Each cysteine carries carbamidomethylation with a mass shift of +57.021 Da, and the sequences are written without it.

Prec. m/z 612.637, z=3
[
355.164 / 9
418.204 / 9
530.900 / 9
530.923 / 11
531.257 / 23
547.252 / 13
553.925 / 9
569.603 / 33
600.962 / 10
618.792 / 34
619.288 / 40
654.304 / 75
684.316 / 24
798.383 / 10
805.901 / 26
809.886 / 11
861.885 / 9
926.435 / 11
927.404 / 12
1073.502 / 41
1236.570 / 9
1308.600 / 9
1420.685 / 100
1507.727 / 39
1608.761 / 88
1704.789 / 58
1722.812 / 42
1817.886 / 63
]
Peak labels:
418.204  y3 +ENR
547.252  y4 +E
684.316  y5 +H
926.435  y7 +EI
1073.502  y8 +F
1236.570  y9 +Y
618.792  y9++
654.304  y10++ +A
1420.685  y11 +L
1507.727  y12 +S
1608.761  y13 +T
1722.812  y14 +N
1704.789  y14-H2O
619.288  y9++ isotope
Peptide candidates:
* LNTSLAYFEIHEENR - secure, 99%
Mods: none | Calculated mass: 1834.8850 Da | Matched intensity: 71% | Backbone bonds with an ion: 11 of 14 | Neutral mass: 1834.889 Da | Stretches of unproven order: E9-I10, E13-R15

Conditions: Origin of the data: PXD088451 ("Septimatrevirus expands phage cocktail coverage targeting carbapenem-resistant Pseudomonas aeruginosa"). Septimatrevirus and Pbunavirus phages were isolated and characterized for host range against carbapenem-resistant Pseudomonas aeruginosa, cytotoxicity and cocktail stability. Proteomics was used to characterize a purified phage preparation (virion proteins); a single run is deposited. Proteins were subjected to digestion with trypsin. Acquisition was done on timsTOF HT.